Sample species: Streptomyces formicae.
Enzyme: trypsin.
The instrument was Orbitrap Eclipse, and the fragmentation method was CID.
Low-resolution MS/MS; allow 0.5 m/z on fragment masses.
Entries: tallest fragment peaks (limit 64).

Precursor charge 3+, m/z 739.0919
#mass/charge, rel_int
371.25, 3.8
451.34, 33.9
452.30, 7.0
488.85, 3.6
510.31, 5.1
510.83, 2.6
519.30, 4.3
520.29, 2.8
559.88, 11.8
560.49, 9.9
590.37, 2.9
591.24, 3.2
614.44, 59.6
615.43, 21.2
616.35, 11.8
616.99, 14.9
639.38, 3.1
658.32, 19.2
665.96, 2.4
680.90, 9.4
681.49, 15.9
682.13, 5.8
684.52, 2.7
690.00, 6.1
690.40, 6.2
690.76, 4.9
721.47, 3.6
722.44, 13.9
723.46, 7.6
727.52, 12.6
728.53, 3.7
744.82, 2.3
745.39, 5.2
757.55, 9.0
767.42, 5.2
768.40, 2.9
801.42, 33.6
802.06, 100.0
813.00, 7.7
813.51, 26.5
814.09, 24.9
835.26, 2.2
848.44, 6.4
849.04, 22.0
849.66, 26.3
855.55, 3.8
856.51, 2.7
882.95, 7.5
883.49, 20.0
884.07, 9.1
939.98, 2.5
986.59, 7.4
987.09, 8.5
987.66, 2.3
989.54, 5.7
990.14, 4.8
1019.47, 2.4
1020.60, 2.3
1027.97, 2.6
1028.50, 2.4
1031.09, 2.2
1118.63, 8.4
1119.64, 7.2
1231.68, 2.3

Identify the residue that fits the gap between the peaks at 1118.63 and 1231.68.
That is a gap of 113.05, so it matches leucine or isoleucine (L/I) (residue mass 113.08).

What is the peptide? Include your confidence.
- (+304.21)-NGFVPEAVLEQLYK(+304.21), 99%

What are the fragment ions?
451.34 is y1 | 614.44 is y2 | 727.52 is y3 | 855.55 is y4 | 722.44 is b4 | 510.31 is b7 2+ | 1118.63 is b8 | 559.88 is b8 2+ | 1231.68 is b9 | 680.90 is b10 2+ | 801.42 is b12 2+ | 882.95 is b13 2+ | 452.30 is y1 isotope | 615.43 is y2 isotope | 723.46 is b4 isotope | 728.53 is y3 isotope | 856.51 is y4 isotope | 1119.64 is b8 isotope

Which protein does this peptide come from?
DNA topoisomerase (ATP-hydrolyzing) (KY5_5972c, A0A291QGQ2), residues 321 to 334.

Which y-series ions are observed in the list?
y1, y2, y3 and y4.